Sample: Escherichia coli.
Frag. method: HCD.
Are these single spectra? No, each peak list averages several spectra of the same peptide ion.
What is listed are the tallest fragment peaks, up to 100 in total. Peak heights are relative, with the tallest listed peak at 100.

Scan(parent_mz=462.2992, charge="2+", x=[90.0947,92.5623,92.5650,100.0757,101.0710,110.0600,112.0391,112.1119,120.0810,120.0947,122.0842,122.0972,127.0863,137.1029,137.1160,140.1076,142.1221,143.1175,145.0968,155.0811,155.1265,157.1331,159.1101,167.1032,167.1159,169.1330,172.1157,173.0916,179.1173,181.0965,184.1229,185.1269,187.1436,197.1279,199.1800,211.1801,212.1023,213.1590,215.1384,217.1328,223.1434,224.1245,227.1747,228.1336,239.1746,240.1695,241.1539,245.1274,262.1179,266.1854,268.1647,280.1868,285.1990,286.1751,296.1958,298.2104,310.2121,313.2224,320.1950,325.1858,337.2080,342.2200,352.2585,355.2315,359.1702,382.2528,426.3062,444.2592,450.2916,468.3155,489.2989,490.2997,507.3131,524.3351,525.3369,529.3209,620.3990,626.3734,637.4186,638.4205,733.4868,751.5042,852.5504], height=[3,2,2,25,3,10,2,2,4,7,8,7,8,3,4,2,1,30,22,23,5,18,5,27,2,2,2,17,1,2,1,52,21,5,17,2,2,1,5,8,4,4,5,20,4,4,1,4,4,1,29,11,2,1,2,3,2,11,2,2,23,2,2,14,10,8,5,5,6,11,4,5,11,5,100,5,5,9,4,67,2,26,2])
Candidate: ATLLGLGLR(+10)
Probability: 99%
PTMs: a heavy SILAC label on R9; Monoisotopic mass: 922.5839 Da; Protein: Large ribosomal subunit protein uL30 (rpmD, P0AG51)
Labelled peaks: 145.10 (a2), 155.08 (b2-H2O), 167.12 (y1-H2O), 173.09 (b2), 185.13 (y1), 187.14 (int(TL-CO)), 197.13 (int(TL-H2O)), 199.18 (int(LL-CO)), 215.14 (int(TL)), 227.17 (int(LL)), 228.13 (int(GLG)), 268.16 (b3-H2O), 286.18 (b3), 298.21 (y2), 355.23 (y3), 468.32 (y4), 525.34 (y5), 638.42 (y6), 751.50 (y7), 852.55 (y8)